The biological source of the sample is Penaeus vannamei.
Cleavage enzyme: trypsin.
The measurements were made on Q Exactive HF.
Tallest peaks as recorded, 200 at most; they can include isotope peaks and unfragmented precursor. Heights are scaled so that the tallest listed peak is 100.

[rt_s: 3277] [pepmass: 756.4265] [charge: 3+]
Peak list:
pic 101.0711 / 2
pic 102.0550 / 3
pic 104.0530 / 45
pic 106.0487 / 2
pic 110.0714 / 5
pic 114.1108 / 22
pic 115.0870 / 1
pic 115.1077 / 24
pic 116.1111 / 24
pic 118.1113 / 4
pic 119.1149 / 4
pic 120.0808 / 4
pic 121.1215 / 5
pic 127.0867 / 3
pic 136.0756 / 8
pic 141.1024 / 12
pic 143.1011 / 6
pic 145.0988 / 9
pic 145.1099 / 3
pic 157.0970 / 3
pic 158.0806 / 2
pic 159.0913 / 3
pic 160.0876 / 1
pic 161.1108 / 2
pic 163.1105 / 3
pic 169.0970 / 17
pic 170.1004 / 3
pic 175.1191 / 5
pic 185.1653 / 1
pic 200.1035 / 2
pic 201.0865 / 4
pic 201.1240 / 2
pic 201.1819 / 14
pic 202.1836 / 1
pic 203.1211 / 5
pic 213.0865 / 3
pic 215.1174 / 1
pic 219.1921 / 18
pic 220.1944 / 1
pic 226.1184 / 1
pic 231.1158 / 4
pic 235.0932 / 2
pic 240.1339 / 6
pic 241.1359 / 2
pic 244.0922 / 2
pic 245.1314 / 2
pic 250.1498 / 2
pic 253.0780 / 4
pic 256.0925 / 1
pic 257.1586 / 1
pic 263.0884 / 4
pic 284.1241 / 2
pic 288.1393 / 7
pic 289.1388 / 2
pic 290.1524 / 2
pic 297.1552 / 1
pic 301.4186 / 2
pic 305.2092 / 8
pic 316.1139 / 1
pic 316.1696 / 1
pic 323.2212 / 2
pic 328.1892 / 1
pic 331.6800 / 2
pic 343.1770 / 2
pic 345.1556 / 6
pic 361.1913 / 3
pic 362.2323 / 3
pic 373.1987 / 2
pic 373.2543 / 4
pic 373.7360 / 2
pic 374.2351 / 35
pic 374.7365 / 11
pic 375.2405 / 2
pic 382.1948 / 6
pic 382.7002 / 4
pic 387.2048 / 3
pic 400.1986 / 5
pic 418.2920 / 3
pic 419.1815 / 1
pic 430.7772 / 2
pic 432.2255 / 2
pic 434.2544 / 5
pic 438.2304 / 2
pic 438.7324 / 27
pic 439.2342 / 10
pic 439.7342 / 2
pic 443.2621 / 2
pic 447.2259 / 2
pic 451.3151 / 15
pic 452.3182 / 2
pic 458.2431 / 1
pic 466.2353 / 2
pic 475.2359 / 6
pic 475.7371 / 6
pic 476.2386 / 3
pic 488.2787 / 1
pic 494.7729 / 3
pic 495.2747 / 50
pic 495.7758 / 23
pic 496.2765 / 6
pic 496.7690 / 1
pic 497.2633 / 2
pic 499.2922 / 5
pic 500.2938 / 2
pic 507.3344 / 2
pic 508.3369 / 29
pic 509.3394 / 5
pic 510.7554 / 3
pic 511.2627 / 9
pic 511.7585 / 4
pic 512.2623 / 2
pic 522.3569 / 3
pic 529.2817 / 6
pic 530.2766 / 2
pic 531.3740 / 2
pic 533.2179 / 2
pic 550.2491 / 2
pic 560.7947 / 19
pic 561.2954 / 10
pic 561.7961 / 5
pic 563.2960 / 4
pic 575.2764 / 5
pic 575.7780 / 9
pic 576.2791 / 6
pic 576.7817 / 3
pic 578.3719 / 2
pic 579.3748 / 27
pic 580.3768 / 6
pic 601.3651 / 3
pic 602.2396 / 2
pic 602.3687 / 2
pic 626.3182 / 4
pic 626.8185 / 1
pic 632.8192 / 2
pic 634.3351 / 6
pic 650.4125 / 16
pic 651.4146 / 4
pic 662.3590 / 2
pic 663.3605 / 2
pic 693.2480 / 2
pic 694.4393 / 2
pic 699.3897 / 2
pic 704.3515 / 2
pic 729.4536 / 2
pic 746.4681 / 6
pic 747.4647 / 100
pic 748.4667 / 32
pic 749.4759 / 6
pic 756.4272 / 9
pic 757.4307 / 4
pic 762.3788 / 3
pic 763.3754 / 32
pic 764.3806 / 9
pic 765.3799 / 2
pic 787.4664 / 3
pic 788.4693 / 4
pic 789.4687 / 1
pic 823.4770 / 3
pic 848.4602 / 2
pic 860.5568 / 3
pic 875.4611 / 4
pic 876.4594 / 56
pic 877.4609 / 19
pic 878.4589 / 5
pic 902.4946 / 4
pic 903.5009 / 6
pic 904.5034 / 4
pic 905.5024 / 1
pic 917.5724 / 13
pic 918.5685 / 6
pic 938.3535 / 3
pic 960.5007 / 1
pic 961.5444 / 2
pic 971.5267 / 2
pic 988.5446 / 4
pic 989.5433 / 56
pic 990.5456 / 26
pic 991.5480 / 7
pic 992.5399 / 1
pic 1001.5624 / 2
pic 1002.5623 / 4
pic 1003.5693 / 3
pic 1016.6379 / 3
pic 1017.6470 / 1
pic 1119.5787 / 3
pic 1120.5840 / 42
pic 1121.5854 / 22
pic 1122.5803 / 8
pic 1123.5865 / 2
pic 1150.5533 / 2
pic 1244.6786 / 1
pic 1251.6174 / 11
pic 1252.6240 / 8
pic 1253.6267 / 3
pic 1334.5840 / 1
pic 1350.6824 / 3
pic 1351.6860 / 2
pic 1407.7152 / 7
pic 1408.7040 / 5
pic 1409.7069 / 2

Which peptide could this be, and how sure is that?
[+304.2054]-EEAEIIMMVGLPAAGK[+304.2054] (confidence 0.99)

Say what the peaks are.
y5 747.4647, b6 989.5433, b5 876.4594, imm. M 104.0530, b7 1120.5840, y5++ 374.2351, y5 isotope 748.4667, b4 763.3754, y2 508.3369, y3 579.3748, b6 isotope 990.5456, reporter ion 115.1077, reporter ion 116.1111, reporter ion 114.1108, b7 isotope 1121.5854, b5 isotope 877.4609, int(PA) 169.0970, y4 650.4125, y1 451.3151, y7 917.5724, int(PA-CO) 141.1024, b8 1251.6174, y5++ isotope 374.7365, b4 isotope 764.3806, p+++ 756.4272, b8 isotope 1252.6240, b7 2nd isotope 1122.5803, cleaved tag 305.2092, int(MVG) 288.1393, b10 1407.7152, b6 2nd isotope 991.5480, int(IMMV) 475.2359, int(PAA) 240.1339, y3 isotope 580.3768, y7 isotope 918.5685, b3 634.3351, y5 2nd isotope 749.4759, b5 2nd isotope 878.4589, y2 isotope 509.3394, b1 434.2544, reporter ion 121.1215, int(MV-CO) 203.1211, reporter ion 118.1113, y4 isotope 651.4146, int(EA) 201.0865, reporter ion 119.1149, int(MM) 263.0884, b2 563.2960, int(MV) 231.1158, b9 1350.6824, b8 2nd isotope 1253.6267, imm. E 102.0550, y6 860.5568, int(VG) 157.0970, int(PA) isotope 170.1004, y8 1016.6379, int(IMMV) isotope 476.2386, a5 848.4602, b7 3rd isotope 1123.5865, int(MM-CO) 235.0932, b9 isotope 1351.6860, int(IM) 245.1314, int(AAG) 200.1035, b4 2nd isotope 765.3799, b6-H2O 971.5267, y1 isotope 452.3182, a6 961.5444, int(PAA) isotope 241.1359, y6++ 430.7772, y5++ 2nd isotope 375.2405, y8 isotope 1017.6470, int(PAAG) 297.1552
Another precursor seems to contribute: [+304.2054]-GHYTEGAELVDSVLDVVR, charge 3, m/z 755.07; its peaks: y1 175.1191, y3 373.2543, y4 488.2787, b2 499.2922, y5 601.3651, b3 662.3590, y7 787.4664, y8 902.4946, y9 1001.5624